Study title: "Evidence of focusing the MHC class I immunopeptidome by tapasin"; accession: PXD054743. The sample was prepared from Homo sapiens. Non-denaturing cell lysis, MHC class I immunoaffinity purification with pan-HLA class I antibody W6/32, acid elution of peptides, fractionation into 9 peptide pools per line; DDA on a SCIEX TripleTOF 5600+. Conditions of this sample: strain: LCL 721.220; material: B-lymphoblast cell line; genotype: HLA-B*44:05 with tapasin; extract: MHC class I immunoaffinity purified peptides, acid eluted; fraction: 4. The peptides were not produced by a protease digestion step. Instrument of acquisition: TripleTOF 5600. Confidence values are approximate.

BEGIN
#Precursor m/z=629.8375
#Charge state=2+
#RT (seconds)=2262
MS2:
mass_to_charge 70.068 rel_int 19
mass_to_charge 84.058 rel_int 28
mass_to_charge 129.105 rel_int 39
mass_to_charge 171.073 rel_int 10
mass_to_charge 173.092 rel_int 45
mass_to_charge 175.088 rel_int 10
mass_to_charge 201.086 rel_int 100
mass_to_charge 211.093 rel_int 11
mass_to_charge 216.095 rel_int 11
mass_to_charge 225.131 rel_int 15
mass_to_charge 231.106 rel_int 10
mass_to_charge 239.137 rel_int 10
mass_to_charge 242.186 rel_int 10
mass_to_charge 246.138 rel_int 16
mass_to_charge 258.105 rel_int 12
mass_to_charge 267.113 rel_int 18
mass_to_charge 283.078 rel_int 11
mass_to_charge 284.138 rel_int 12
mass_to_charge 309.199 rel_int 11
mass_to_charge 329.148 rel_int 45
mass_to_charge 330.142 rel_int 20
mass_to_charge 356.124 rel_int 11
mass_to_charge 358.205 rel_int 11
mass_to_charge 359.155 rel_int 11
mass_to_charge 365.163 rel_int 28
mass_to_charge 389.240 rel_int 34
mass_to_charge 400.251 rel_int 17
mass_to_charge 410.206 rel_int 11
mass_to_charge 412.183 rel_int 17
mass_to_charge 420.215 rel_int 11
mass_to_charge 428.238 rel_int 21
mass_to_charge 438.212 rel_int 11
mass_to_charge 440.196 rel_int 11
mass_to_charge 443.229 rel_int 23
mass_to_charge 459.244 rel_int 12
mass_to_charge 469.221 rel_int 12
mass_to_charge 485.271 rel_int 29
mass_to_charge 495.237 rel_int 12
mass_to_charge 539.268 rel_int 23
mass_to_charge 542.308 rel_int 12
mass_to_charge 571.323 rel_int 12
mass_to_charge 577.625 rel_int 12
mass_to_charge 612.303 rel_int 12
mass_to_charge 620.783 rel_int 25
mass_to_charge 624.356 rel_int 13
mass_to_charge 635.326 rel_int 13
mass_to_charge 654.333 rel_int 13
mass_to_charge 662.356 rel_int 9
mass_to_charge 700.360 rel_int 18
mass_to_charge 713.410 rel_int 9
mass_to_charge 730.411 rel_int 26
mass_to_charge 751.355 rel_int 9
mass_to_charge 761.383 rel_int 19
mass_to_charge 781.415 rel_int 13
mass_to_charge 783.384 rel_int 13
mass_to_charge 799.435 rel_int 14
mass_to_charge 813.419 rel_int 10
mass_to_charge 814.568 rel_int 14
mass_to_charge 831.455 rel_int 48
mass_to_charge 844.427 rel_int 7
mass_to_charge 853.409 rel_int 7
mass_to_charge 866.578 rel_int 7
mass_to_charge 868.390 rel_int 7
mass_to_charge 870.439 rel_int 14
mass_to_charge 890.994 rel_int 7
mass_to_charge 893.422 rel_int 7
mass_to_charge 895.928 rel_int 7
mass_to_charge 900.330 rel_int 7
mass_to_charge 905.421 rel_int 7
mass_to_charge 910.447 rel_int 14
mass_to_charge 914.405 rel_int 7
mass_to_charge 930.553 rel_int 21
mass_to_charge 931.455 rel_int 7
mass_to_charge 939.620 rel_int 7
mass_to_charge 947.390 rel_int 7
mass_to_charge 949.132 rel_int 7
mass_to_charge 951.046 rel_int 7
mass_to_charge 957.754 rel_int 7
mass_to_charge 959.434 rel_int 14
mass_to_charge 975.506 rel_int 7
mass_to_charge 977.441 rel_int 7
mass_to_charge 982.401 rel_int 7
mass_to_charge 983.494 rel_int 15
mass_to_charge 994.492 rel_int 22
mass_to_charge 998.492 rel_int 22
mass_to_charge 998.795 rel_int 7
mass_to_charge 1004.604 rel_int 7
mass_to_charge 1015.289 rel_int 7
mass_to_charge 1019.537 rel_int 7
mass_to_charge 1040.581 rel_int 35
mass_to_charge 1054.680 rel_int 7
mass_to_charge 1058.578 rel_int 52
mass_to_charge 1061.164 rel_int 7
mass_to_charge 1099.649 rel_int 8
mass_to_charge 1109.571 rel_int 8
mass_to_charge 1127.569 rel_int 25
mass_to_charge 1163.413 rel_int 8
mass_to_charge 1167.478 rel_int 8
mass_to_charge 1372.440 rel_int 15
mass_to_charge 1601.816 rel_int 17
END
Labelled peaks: 389.240 [y3] | 730.411 [y6] | 831.455 [y7] | 1058.578 [y9] | 201.086 [b2] | 329.148 [b3] | 870.439 [b8] | 1127.569 [b10] | 1040.581 [y9-H2O] | 410.206 [b4-H2O] | 853.409 [b8-NH3] | 1109.571 [b10-H2O] | 173.092 [a2] | 330.142 [internal TNN] | 485.271 [internal NLKE]
Interpretation: AEQVTNNLKEL
ID confidence: 99%
Modified residues: none
Chemical formula: C53H91N15O20
Precursor mass error: +3.1 ppm
Share of listed intensity explained: 32%
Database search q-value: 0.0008
Organism: Homo sapiens
Residues the ladder does not order: A1-E2, N6-L8, K9-E10